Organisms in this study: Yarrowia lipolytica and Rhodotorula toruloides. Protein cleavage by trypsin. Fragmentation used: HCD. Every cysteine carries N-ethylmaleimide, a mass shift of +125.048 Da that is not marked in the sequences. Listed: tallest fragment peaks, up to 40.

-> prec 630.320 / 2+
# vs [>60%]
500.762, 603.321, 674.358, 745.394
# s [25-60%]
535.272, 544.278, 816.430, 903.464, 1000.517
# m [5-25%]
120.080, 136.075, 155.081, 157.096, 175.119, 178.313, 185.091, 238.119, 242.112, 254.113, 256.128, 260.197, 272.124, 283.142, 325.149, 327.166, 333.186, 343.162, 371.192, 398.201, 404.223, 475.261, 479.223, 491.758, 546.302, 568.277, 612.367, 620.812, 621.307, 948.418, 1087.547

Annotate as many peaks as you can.
* 175.119 = y1 +R
* 333.186 = y3 +SA
* 404.223 = y4 +A
* 475.261 = y5 +A
* 546.302 = y6 +A
* 603.321 = y7 +G
* 674.358 = y8 +A
* 745.394 = y9 +A
* 816.430 = y10 +A
* 903.464 = y11 +S
* 1000.517 = y12 +P
* 500.762 = y12++
* 1087.547 = y13 +S
* 544.278 = y13++
* 491.758 = y12-H2O++
* 535.272 = y13-H2O++
* 155.081 = b2-H2O
* 242.112 = b3-H2O
* 568.277 = b7-H2O
* 157.096 = int(SP-CO)
* 185.091 = int(SP)
* 238.119 = int(PSA-H2O)
* 254.113 = int(SPS-H2O)
* 256.128 = int(PSA)
* 272.124 = int(SPS)
* 327.166 = int(PSAA)
* 343.162 = int(SPSA)
* 398.201 = int(PSAAA)

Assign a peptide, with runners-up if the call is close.
ATSPSAAAGAAASAR - 0.99

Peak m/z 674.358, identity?
The ion observed at m/z 674.358 is y8. It represents the last 8 residues (AGAAASAR), charge 1+.

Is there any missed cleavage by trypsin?
No missed cleavages.

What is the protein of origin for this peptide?
RHTO0S09e03752g1_1 (RHTO0S_09e03752g, A0A061B4I8, Rhodotorula toruloides), residues 256 to 270 (not unique: other genes encoding it, 3).